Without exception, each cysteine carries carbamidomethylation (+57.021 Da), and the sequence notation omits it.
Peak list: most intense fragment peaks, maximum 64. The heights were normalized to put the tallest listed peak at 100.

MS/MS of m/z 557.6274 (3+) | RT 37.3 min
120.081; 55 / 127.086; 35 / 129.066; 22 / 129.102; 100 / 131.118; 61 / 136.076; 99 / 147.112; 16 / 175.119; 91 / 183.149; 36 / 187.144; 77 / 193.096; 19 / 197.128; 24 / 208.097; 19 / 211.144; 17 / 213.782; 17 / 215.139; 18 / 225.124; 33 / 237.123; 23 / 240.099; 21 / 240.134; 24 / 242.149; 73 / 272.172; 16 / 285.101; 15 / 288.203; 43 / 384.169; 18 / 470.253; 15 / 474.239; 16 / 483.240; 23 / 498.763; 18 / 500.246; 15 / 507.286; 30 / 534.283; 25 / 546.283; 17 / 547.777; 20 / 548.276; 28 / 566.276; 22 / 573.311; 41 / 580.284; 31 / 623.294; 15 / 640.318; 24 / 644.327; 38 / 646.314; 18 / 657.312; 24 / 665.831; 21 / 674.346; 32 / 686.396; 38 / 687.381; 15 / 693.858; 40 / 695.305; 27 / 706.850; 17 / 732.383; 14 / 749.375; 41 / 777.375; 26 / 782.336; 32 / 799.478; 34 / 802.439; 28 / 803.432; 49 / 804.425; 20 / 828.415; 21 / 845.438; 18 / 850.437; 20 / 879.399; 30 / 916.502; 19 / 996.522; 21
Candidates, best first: not identified

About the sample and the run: Organism of origin: Dreissena polymorpha. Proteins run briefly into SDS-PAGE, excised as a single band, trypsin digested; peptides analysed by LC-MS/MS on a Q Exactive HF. Cleavage enzyme: trypsin.